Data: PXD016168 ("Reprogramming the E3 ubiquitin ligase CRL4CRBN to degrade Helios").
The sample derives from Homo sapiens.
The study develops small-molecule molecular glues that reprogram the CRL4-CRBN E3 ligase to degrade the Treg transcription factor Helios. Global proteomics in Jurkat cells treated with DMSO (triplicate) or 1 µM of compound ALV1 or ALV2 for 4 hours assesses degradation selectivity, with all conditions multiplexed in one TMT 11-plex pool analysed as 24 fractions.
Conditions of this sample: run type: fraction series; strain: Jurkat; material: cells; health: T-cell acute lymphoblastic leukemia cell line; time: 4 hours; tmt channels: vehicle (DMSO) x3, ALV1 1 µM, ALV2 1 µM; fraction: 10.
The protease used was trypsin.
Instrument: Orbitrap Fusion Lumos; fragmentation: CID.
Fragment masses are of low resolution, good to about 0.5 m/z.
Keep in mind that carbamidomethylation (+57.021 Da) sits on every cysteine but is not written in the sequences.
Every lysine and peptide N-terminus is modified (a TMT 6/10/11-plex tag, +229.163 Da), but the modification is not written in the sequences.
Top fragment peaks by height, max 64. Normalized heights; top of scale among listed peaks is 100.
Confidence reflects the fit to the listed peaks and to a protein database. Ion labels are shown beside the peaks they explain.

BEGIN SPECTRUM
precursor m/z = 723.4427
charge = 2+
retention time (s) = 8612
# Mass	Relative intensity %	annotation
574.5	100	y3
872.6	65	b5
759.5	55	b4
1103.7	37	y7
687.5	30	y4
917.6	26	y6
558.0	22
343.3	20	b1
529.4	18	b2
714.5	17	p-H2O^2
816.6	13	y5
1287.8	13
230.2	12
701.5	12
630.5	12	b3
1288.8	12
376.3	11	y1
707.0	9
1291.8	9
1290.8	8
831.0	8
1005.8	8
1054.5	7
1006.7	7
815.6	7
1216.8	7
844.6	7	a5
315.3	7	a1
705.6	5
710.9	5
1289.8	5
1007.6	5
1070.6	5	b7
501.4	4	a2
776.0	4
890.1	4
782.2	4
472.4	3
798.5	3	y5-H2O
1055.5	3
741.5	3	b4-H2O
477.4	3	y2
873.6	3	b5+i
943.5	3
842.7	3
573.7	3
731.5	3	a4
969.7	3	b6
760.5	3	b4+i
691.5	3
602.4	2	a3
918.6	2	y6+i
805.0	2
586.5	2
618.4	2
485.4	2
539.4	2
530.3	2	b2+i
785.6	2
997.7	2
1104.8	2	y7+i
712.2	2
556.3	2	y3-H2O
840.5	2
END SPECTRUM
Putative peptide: LWTEIPTK
Conf.: 99%
Mods: only the fixed ones | Formula: C63[13C]8H114N12[15N]2O17 | Monoisotopic mass: 1444.8695 Da | Bond coverage: 7 of 7 | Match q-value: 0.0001 | Taxon: Homo sapiens | Order not fixed by the main ion series: none